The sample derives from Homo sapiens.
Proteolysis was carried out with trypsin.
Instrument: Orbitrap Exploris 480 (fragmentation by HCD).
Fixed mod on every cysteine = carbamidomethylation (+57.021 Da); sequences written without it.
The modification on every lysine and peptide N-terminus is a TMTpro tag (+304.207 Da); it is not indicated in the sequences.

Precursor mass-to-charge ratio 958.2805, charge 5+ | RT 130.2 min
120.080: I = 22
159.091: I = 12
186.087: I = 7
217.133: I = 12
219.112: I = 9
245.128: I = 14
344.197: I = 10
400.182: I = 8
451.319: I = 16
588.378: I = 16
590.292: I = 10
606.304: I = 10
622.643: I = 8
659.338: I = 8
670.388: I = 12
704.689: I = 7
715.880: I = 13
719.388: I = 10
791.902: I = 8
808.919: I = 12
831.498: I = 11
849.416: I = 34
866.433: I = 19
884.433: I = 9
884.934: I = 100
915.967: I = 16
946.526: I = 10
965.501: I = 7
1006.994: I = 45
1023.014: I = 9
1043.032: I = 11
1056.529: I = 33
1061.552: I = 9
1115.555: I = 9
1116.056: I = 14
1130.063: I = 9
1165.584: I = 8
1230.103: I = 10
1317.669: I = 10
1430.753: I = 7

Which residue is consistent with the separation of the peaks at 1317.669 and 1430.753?
Subtraction gives 113.084, which matches the residue mass of leucine or isoleucine (L/I) (113.084).

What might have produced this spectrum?
EGDLSTKY(ph)DAPFVFAEVNADVVDWIQQDDGSVHK (0.99)

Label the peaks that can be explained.
884.934 b(10)²⁺, 1006.994 b(12)²⁺, 849.416 b(9)²⁺, 1056.529 b(13)²⁺, 120.080 immonium F, 866.433 y(12)²⁺, 588.378 y(2), 915.967 y(13)²⁺, 451.319 y(1), 245.128 int PF, 1116.056 y(17)²⁺ M+1, 715.880 y(10)²⁺, 217.133 int PF-CO, 808.919 y(11)²⁺, 670.388 b(7)²⁺, 159.091 immonium W, 831.498 y(5), 606.304 b(3), 344.197 int PFV, 1317.669 y(9), 719.388 b(4), 1230.103 b(16)²⁺, 946.526 y(6), 1130.063 b(14)²⁺, 1115.555 y(17)²⁺, 1023.014 y(15)²⁺, 1061.552 y(7), 219.112 int FA, 659.338 y(9)²⁺, 1165.584 b(15)²⁺, 791.902 b(8)²⁺, 400.182 int VNAD, 1430.753 y(10), 186.087 int NA, 965.501 y(14)²⁺

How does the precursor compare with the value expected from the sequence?
The m/z calculates to 958.2798, so the error is +0.7 ppm.